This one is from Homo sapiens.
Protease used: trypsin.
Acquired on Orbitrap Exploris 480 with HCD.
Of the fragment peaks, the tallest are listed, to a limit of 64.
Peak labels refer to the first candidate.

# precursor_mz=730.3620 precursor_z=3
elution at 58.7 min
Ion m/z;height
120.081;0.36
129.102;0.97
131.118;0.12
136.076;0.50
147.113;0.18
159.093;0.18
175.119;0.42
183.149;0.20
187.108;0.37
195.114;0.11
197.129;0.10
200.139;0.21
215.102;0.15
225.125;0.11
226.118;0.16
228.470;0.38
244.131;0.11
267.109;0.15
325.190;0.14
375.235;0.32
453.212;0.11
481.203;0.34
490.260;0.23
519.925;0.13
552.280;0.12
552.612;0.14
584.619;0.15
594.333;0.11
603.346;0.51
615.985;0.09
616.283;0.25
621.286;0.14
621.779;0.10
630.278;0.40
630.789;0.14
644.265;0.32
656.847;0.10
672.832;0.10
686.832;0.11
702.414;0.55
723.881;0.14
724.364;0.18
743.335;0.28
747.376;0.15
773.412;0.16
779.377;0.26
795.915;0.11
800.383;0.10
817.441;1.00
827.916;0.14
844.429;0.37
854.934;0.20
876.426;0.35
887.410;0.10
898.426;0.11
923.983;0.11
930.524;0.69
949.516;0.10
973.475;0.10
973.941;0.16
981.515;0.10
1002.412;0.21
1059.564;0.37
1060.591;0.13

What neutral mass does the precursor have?
2188.064 Da [(m/z − 1.00728) × 3].

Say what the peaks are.
| m/z | ion |
|---|---|
| 175.119 | y1 +R |
| 375.235 | y3 +VT |
| 490.260 | y4 +D |
| 603.346 | y5 +I |
| 702.414 | y6 +V |
| 817.441 | y7 +D |
| 930.524 | y8 +I |
| 1059.564 | y9 +E |
| 594.333 | y10++ +K |
| 723.881 | y13++ +GSD |
| 773.412 | y14++ +V |
| 854.934 | y15++ +Y |
| 615.985 | y16+++ +H |
| 215.102 | b2 +DV |
| 481.203 | b4 +EH |
| 644.265 | b5 +Y |
| 743.335 | b6 +V |
| 1002.412 | b9 +GSD |
| 630.278 | b11++ +KE |
| 187.108 | a2 |
| 453.212 | a4 |
| 724.364 | parent-H2O+++ |
| 244.131 | int DK |
| 267.109 | int EH |
| 136.076 | Imm-Y |

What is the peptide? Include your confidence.
DVEHYVGSDKEIDVIDVTR
P(correct): 99%